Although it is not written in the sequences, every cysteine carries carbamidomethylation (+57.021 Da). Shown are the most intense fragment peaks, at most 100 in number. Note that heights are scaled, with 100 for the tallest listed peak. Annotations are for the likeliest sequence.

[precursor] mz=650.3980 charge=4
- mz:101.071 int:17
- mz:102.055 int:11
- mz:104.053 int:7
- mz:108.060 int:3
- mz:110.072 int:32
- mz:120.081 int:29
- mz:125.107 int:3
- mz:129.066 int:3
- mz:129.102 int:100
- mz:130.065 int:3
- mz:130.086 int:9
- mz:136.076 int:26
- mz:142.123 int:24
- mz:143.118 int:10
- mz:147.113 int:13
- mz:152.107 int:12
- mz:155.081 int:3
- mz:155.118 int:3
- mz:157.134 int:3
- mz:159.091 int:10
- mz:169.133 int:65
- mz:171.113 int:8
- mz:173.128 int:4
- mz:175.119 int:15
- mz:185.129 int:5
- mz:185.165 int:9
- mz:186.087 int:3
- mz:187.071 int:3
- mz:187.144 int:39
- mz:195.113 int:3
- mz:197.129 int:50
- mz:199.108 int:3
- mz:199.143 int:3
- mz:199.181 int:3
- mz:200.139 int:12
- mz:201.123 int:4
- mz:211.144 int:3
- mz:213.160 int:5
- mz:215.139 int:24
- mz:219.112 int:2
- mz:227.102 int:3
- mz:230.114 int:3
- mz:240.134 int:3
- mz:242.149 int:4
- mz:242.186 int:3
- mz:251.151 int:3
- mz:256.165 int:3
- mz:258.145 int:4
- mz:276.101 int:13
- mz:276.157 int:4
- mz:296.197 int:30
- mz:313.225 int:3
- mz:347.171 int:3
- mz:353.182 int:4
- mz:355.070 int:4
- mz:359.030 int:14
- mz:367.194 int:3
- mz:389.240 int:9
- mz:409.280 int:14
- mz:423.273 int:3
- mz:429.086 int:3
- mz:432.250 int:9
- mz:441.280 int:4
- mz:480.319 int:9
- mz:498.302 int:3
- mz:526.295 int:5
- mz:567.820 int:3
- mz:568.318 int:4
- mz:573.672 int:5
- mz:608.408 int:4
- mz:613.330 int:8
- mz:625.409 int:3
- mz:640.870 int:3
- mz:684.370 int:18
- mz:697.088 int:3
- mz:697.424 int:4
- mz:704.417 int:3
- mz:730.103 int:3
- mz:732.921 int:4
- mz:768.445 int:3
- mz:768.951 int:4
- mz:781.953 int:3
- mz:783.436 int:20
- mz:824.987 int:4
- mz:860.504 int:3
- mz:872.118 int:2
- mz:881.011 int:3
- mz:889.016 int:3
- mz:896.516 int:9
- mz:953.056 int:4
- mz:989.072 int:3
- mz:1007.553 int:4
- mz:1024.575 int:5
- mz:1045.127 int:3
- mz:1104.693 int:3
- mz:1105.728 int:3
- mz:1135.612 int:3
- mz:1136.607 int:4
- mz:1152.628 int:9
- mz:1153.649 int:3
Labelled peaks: 147.11 (y(1)), 276.16 (y(2)), 389.24 (y(3)), 526.30 (y(4)), 613.33 (y(5)), 684.37 (y(6)), 783.44 (y(7)), 896.52 (y(8)), 1024.58 (y(9)), 1152.63 (y(10)), 640.87 (y(11)(2+)), 732.92 (y(13)(2+)), 768.45 (y(14)(2+)), 824.99 (y(15)(2+)), 889.02 (y(16)(2+)), 953.06 (y(17)(2+)), 1045.13 (y(19)(2+)), 697.09 (y(19)(3+)), 730.10 (y(20)(3+)), 215.14 (b(2)), 129.10 (y(1)-18), 130.09 (y(1)-17), 258.15 (y(2)-18), 1007.55 (y(9)-17), 1135.61 (y(10)-17), 567.82 (y(10)-18(2+)), 568.32 (y(10)-17(2+)), 197.13 (b(2)-18), 187.14 (a(2)), 256.17 (int(LAA)), 296.20 (int(PVV)), 313.23 (int(LAK)), 409.28 (int(PVVL)), 441.28 (int(LAKQ)), 480.32 (int(PVVLA)), 498.30 (int(LKQQ)), 608.41 (int(PVVLAK)), 101.07 (Imm-Q), 102.06 (Imm-E), 110.07 (Imm-H), 697.42 (y(19)(3+) iso1), 768.95 (y(14)(2+) iso1), 1136.61 (y(10)-17 iso1)
Matches:
1. LTPVVLAKQLAALKQQLVASHLEK 0.98
PTMs: none | Precursor mass error: -0.1 ppm | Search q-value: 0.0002 | From protein: Dynactin subunit 2 (Dctn2, Q99KJ8) | Observed mass: 2597.563 Da | Order not shown by the fragments: L1-T2, P3-V4, L6-A7, A12-L13

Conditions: Sample: Mus musculus. Sample details: strain: C57BL/6J; material: hippocampus; time: 7 days after status epilepticus induction. Proteins were digested with trypsin. The spectra were recorded on Q Exactive.